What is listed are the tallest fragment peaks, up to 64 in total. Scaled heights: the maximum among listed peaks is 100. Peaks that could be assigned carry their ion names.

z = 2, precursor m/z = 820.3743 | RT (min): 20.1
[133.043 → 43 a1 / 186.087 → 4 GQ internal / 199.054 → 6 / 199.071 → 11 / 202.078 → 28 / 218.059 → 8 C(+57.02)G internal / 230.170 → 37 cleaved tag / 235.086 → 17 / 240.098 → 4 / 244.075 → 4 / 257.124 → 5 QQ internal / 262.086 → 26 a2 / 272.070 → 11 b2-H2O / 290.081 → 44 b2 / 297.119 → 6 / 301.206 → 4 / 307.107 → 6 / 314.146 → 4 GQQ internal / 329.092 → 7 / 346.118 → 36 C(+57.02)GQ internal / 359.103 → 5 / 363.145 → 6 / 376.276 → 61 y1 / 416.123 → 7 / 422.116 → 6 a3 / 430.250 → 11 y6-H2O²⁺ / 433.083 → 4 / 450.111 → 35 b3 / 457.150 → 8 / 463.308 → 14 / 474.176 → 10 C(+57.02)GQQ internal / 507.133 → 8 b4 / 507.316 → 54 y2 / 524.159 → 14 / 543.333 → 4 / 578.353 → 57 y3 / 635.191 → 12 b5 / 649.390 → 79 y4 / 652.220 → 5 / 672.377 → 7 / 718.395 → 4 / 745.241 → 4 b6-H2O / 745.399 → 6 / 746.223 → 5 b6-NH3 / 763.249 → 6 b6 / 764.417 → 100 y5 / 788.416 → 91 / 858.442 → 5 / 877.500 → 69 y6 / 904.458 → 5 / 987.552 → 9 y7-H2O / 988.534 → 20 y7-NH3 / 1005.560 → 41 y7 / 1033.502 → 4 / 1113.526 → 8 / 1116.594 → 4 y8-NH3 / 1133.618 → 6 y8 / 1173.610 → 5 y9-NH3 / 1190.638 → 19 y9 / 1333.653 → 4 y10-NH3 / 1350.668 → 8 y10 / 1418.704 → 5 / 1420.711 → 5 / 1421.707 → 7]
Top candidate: C(+57.02)EC(+57.02)GQQLDAAMK(+229.16) (prob. 0.99)
Elemental formula: C62[13C]4H111N18[15N]O23S3; Explained intensity: 73%; Bond coverage: 10 of 11; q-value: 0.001; Measured neutral mass: 1638.734 Da; Residues whose order the peaks leave open: C1-E2

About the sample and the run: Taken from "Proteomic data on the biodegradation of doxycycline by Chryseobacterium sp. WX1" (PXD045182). Organism of origin: Chryseobacterium sp. P567. Sample details: strain: WX1; material: cells; time: 24 h; medium: doxycycline degradation medium. Protein cleavage by trypsin. Data were collected with HCD fragmentation on Orbitrap Exploris 480.